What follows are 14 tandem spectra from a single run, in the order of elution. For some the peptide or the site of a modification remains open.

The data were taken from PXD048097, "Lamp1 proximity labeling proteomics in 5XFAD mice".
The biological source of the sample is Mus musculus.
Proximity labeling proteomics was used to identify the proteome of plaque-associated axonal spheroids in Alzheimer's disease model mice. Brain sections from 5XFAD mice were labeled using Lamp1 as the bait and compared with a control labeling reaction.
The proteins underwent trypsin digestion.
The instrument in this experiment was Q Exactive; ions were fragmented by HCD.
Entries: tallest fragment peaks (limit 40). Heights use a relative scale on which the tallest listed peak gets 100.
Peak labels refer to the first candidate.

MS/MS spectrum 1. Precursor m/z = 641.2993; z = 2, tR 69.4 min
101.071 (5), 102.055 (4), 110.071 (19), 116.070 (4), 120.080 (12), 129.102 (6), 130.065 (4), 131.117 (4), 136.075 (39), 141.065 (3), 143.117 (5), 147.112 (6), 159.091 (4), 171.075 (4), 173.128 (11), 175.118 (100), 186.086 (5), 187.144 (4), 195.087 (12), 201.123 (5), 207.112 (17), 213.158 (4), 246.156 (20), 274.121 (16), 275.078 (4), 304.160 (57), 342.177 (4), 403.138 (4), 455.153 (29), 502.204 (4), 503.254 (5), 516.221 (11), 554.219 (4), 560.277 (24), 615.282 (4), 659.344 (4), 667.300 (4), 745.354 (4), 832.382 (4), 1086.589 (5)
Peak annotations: 175.118 [y1]; 304.160 [y2]; 455.153 [y3]; 554.219 [y4]; 667.300 [y5]; 274.121 [b2]; 516.221 [b4]; 213.158 [int VL]; 275.078 [int C[Carbamidomethyl]N]; 342.177 [int NQV]; 403.138 [int C[Carbamidomethyl]NQ]; 502.204 [int C[Carbamidomethyl]NQV]; 101.071 [immonium Q]; 102.055 [immonium E]
Best candidate: IC[Carbamidomethyl]NQVLVC[Trioxidation]ER
Estimated confidence: 90%

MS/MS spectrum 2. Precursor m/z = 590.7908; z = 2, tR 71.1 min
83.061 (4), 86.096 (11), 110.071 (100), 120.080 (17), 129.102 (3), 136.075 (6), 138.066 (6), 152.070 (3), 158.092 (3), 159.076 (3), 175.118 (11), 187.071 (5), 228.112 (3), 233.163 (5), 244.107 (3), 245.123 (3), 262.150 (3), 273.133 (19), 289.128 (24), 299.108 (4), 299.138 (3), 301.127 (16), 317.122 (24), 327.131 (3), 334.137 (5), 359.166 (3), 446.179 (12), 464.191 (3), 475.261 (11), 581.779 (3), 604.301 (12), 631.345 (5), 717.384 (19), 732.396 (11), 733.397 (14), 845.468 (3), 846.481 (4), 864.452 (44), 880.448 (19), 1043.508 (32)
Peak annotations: -
Best candidate: no confident match

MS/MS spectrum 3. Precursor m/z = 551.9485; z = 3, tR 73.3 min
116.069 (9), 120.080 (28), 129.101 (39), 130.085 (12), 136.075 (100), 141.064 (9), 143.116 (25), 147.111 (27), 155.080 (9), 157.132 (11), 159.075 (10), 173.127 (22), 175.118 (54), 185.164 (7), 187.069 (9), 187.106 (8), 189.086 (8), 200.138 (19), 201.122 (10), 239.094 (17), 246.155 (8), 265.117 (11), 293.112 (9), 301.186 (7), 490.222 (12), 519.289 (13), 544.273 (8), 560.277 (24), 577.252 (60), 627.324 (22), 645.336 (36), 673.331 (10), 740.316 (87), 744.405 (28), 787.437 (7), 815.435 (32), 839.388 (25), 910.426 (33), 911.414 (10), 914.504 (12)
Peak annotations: 175.118 [y1]; 490.222 [y4]; 577.252 [y5]; 740.316 [y6]; 839.388 [y7]; 910.426 [y8]; 645.336 [b6]; 744.405 [b7]; 815.435 [b8]; 914.504 [b9]; 627.324 [b6-H2O]; 159.075 [int AD-CO]; 187.069 [int AD]; 187.106 [int SV]; 136.075 [immonium Y]
Best candidate: K[Methyl]MGVQSVAVYSEADR
Estimated confidence: 70%

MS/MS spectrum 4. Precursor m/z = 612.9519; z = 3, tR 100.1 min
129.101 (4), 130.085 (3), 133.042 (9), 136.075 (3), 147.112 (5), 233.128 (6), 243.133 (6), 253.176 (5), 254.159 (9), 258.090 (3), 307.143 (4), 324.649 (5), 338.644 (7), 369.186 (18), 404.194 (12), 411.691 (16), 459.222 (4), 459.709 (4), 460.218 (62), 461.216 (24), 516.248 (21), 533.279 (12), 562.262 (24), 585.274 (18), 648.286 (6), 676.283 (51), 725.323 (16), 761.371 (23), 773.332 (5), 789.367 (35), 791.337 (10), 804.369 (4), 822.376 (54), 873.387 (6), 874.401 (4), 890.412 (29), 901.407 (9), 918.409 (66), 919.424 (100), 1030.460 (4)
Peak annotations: -
Best candidate: no confident match

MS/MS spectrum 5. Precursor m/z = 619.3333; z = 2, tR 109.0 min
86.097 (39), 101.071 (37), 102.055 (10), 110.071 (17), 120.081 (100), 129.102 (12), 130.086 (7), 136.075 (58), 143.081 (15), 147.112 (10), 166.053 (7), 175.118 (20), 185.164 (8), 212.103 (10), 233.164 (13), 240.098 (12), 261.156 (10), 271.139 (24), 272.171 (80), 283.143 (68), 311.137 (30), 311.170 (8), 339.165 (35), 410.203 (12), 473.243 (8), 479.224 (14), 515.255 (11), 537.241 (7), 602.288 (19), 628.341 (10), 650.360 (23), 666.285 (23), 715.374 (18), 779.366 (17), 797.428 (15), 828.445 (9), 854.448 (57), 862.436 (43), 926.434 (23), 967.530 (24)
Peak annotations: 175.118 [y1]; 650.360 [y6]; 797.428 [y7]; 854.448 [y8]; 967.530 [y9]; 143.081 [b2]; 271.139 [b3]; 86.097 [immonium L/I]; 101.071 [immonium Q]; 120.081 [immonium F]; 136.075 [immonium Y]
Best candidate: AAQLGFGGVYVR
Estimated confidence: 85%

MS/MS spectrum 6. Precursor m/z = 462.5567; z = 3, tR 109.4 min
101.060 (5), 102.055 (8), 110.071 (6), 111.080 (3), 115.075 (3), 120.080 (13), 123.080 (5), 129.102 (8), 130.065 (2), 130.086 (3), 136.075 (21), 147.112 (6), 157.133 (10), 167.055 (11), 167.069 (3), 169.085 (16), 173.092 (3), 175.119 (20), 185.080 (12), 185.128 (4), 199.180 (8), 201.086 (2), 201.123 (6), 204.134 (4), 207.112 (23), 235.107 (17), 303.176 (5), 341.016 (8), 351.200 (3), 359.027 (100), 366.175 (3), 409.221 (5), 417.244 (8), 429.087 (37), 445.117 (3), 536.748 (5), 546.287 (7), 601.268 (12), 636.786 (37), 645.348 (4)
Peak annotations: 175.119 [y1]; 417.244 [y3]; 546.287 [y4]; 645.348 [y5]; 536.748 [y8 2+]; 601.268 [y9 2+]; 636.786 [y10 2+]; 185.128 [b2]; 157.133 [a2]; 102.055 [immonium E]; 120.080 [immonium F]
Best candidate: IAEEFEVELER and a sodium ion in place of a proton (+21.982 Da), position not fixed by the fragments
Estimated confidence: 90%

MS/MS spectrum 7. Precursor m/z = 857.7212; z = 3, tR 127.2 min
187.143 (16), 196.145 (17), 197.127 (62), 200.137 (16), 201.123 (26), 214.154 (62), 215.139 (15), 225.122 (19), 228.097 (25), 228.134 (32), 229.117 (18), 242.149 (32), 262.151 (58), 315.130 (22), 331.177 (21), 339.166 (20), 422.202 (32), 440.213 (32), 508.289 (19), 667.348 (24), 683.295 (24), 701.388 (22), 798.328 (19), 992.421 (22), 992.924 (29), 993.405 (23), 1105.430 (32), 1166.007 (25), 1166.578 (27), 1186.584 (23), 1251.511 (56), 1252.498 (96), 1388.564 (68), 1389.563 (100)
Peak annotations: 262.151 [y2]; 683.295 [y5]; 798.328 [y6]; 1105.430 [y8]; 1252.498 [y9]; 1389.563 [y10]; 242.149 [b2]; 992.421 [y16-H2O 2+]; 992.924 [y16-NH3 2+]; 225.122 [b2-NH3]; 339.166 [b3-NH3]; 440.213 [b4-NH3]; 214.154 [a2]; 187.143 [int TI-CO]; 197.127 [int TI-H2O]; 215.139 [int TI]; 228.134 [int LN]; 315.130 [int NAE]
Best candidate: QLNTIQNAEAVHFFC[Carbamidomethyl]N[Deamidated]YEESR
Estimated confidence: 90%

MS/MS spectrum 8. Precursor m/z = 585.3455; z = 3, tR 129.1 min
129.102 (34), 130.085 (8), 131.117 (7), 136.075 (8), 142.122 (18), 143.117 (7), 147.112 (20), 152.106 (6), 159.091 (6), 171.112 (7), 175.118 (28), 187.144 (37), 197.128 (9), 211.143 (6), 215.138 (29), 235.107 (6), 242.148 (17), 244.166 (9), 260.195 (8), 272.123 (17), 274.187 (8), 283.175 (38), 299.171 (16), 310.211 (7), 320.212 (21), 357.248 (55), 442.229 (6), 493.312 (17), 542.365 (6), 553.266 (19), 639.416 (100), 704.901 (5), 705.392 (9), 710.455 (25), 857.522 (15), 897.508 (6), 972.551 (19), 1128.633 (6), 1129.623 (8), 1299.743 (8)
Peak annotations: 147.112 [y1]; 260.195 [y2]; 357.248 [y3]; 542.365 [y5]; 639.416 [y6]; 320.212 [y6 2+]; 710.455 [y7]; 857.522 [y8]; 972.551 [y9]; 1128.633 [y10]; 215.138 [b2]; 897.508 [b8]; 129.102 [y1-H2O]; 130.085 [y1-NH3]; 704.901 [y13-H2O 2+]; 705.392 [y13-NH3 2+]; 197.128 [b2-H2O]; 310.211 [b3-H2O]; 187.144 [a2]; 143.117 [int GL-CO]; 171.112 [int GL]; 211.143 [int PL]; 242.148 [int IQ]; 272.123 [int K[Formyl]D]; 283.175 [int PGK]; 299.171 [int IQG]; 442.229 [int GLK[Formyl]D]; 493.312 [int PGKPL]
Best candidate: LTIQGLK[Formyl]DFAPGKPLK
Estimated confidence: 90%

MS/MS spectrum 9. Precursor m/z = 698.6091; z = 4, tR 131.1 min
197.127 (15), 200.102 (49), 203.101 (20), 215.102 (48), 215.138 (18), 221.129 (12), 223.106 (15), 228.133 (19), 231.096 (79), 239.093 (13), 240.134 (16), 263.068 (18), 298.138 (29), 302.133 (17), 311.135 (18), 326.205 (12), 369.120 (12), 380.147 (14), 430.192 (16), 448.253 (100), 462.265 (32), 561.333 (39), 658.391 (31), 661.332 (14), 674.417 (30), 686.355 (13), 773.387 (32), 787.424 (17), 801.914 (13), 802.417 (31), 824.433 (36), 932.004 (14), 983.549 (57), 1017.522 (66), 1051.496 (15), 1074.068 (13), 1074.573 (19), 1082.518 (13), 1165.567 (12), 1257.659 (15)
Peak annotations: 448.253 [y4]; 561.333 [y5]; 658.391 [y6]; 787.424 [y7]; 983.549 [y9]; 686.355 [y12 2+]; 824.433 [y14 2+]; 1017.522 [y18 2+]; 1074.068 [y19 2+]; 215.102 [b2]; 298.138 [b3-H2O]; 197.127 [int PV]; 200.102 [int AQ]; 203.101 [int TE-CO]; 215.138 [int TL]; 231.096 [int TE]; 302.133 [int TEA]; 430.192 [int TEAQ]; 1074.573 [y19 2+ iso1]
Best candidate: DVTEAQIGDTLYLHNHPVEPLPGFK via the M+1 peak
Estimated confidence: 90%

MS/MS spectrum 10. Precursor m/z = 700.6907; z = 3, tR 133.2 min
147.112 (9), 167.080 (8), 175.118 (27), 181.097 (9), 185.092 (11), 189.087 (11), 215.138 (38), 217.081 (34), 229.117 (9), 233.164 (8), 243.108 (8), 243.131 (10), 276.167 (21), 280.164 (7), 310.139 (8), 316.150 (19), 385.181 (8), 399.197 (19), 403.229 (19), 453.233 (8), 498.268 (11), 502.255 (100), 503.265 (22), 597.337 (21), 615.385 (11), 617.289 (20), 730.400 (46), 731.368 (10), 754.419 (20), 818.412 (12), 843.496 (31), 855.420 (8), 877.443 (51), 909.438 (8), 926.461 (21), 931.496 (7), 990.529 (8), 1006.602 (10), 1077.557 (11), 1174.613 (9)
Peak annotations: 175.118 [y1]; 276.167 [y2]; 502.255 [y4]; 617.289 [y5]; 877.443 [y7]; 990.529 [y8]; 1077.557 [y9]; 1174.613 [y10]; 243.108 [b2]; 399.197 [b3]; 498.268 [b4]; 597.337 [b5]; 855.420 [b7]; 926.461 [b8]; 909.438 [b8-NH3]; 167.080 [int PS-H2O]; 185.092 [int PS]; 229.117 [int VE]
Best candidate: NQK[Formyl]VVEEAPSIFLDPETR
Estimated confidence: 85%

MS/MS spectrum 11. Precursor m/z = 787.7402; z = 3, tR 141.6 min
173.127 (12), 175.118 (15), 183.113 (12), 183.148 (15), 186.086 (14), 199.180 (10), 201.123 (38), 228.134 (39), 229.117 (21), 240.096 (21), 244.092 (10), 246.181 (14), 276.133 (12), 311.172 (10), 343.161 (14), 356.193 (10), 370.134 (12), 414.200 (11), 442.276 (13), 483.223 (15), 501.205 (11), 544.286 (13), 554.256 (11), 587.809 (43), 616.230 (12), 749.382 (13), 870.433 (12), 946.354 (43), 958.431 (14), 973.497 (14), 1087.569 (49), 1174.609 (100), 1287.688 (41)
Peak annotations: 246.181 [y2]; 1087.569 [y9]; 544.286 [y9 2+]; 1174.609 [y10]; 587.809 [y10 2+]; 1287.688 [y11]; 229.117 [b2]; 343.161 [b3]; 414.200 [b4]; 973.497 [y8-NH3]; 483.223 [b5-H2O]; 554.256 [b6-H2O]; 958.431 [b10-NH3]; 201.123 [a2]; 186.086 [int NA]; 228.134 [int GAV]; 276.133 [int FQ]; 356.193 [int QGAV]; 501.205 [int SPH[Oxidation]Y]
Best candidate: LDNASAFQGAVISPH[Oxidation]YDSLLVK
Estimated confidence: 20%
Other possibilities: LDNASAFQGAVISP[Oxidation]HYDSLLVK, probability 15%

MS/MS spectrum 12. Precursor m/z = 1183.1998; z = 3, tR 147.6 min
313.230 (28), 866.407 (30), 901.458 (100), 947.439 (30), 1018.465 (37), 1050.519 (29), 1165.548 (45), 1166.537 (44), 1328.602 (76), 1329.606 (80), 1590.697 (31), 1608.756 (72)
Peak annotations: 947.439 [y8]; 1018.465 [y9]; 1165.548 [y10]; 1608.756 [y14]; 866.407 [b8]; 1050.519 [b10]; 1328.602 [b12]; 1329.606 [b12 iso1]
Best candidate: SIAEQAHELAYDPN[Deamidated]YM[Oxidation]SPFAQFAC[Carbamidomethyl]DNGLNVR via the M+2 peak
Estimated confidence: 35%
Other possibilities: SIAEQAHELAYDPNYM[Oxidation]SPFAQFAC[Carbamidomethyl]DNGLNVR via the M+3 peak, probability 25%

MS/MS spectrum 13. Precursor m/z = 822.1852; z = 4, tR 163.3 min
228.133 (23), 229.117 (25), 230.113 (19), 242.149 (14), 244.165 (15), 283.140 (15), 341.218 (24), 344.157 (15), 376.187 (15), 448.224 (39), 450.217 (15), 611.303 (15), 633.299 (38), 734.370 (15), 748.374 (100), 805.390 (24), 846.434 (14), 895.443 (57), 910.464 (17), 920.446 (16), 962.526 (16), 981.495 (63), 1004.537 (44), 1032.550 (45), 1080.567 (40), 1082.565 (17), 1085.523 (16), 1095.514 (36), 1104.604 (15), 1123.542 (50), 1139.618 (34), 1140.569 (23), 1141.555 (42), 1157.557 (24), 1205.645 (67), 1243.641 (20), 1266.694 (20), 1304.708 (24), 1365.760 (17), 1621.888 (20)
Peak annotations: 450.217 [y4]; 1266.694 [y11]; 1365.760 [y12]; 1621.888 [y14]; 1032.550 [y20 2+]; 748.374 [b8]; 895.443 [b9]; 448.224 [b9 2+]; 1123.542 [b11]; 230.113 [int GAT]; 283.140 [int PAN]; 376.187 [int FLD]
Best candidate: LHGGTPANFLDVGGGATVQQVTEAFK[Methyl]LITSDK
Estimated confidence: 30%
Other possibilities: LHGGTPANFLDVGGGATVQQVTE[Methyl]AFKLITSDK, probability 5%

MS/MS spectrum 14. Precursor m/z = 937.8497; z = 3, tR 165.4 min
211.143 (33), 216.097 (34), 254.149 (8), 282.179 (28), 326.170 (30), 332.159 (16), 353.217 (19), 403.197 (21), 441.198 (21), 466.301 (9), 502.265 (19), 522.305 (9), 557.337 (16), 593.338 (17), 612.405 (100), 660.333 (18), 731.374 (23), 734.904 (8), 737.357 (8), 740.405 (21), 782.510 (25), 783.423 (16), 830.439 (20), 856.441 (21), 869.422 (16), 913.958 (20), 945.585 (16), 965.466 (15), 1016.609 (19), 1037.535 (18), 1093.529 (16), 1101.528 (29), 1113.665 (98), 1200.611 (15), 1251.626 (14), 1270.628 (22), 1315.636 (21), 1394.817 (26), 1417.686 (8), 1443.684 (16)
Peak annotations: 612.405 [y5]; 782.510 [y7]; 945.585 [y8]; 1016.609 [y9]; 1113.665 [y10]; 557.337 [y10 2+]; 1394.817 [y13]; 660.333 [b7]; 731.374 [b8]; 830.439 [b9]; 1270.628 [b13]; 1417.686 [b14]; 211.143 [int PI]; 254.149 [int PK[Formyl]]; 282.179 [int PLA]; 326.170 [int DPI]; 332.159 [int PAY]; 353.217 [int VPK[Formyl]]; 403.197 [int APAY]; 441.198 [int DPID]; 466.301 [int PK[Formyl]VL]; 502.265 [int PAYAV]
Best candidate: IAAFADAAVDPIDFPLAPAYAVPK[Formyl]VLK
Estimated confidence: 30%
Other possibilities: IAAFADAAVDPIDFPLAPAYAVPKVLK[Formyl], probability 5%